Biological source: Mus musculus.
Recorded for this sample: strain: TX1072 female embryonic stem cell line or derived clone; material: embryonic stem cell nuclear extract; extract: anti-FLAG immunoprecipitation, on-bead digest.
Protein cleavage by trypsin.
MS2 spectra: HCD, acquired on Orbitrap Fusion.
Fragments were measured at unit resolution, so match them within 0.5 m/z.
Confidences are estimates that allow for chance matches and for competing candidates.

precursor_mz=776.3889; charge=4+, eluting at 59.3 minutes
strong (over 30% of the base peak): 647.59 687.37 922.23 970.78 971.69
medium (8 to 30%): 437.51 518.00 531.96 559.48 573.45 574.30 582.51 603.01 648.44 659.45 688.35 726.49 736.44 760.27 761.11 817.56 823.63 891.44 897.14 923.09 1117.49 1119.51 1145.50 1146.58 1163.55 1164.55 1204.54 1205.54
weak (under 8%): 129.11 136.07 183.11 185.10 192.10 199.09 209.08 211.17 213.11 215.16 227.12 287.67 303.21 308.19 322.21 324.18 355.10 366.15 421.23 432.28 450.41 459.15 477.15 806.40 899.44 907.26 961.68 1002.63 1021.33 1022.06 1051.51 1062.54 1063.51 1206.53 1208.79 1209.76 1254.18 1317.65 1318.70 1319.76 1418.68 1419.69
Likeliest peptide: AHLDHIPDYTPPLLTTISPEQESDERK, firm, 99%
PTMs: none
Formula: C136H212N36O47
Theoretical neutral mass: 3101.5306 Da
Share of listed intensity explained: 69%
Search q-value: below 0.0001
Protein: CLK4-associating serine/arginine rich protein (Clasrp, Q8CFC7)
Location: 84-110
Neutral mass: 3101.526 Da
Peak identities:
647.59 y17^3
970.78 y17^2
922.23 y16^2
687.37 b6
559.48 y9^2
574.30 b5
1163.55 b10
1145.50 b10-18
1117.49 y9
688.35 b6 isotope
1204.54 y10
573.45 b10-18^2
1164.55 b10 isotope
1146.58 b10-18 isotope
531.96 b9^2
659.45 y11^2 or a6
760.27 y13^2
1205.54 y10 isotope
603.01 y10^2
582.51 b10^2
891.44 y7
209.08 b2
136.07 Imm-Y
450.41 b8^2
899.44 b8
1208.79 y21^2
432.28 y3
1062.54 b9
1021.33 y18^2
961.68 y17-18^2
129.11 y1-18
287.67 b5^2
303.21 y2
322.21 b3
1063.51 b9 isotope
1317.65 y11
1318.70 y11 isotope
1418.68 y12
1419.69 y12 isotope